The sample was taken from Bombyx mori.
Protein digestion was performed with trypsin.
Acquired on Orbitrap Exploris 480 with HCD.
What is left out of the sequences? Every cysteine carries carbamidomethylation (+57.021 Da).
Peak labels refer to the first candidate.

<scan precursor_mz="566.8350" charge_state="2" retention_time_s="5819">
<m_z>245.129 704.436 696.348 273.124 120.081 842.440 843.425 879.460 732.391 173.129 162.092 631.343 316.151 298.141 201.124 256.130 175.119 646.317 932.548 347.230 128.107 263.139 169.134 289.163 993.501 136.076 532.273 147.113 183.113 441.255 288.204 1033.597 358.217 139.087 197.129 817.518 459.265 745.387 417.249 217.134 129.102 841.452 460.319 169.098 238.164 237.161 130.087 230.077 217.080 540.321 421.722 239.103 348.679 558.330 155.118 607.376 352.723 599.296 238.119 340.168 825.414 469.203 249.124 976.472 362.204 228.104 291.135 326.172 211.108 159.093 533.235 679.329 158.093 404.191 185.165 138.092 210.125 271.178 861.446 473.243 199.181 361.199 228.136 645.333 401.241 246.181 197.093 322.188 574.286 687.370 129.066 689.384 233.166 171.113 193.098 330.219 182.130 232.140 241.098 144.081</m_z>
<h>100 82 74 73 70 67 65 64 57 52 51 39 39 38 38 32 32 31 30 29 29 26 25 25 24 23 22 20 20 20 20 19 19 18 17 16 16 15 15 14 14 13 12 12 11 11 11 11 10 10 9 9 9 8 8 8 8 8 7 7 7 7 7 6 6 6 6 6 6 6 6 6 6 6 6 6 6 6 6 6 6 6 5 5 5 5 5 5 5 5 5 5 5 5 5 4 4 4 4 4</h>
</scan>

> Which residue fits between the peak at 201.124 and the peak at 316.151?
The observed gap, 115.027, agrees with the residue mass of aspartate (D), 115.027.

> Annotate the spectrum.
y1 +K at 147.113 | y2 +V at 246.181 | y3 +T at 347.230 | y6 +PFI at 704.436 | y6^2 at 352.723 | y7 +L at 817.518 | y8 +D at 932.548 | y9 +T at 1033.597 | b2 +VT at 201.124 | b3 +D at 316.151 | y1-18 at 129.102 | y1-17 at 130.087 | b2-18 at 183.113 | b3-18 at 298.141 | a2 at 173.129 | internal DLP at 326.172 | internal PFIT at 459.265 | internal DLPF at 473.243 | internal PFITV at 558.330 | F immonium at 120.081

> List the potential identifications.
VTDLPFITVK
Reliability: very high, 99%
Next best: none in contention

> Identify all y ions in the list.
y1, y2, y3, y6, y7, y8 and y9.

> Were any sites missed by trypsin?
It has none.

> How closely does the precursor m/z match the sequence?
Calculation gives m/z 566.8343, hence an error of +1.3 ppm.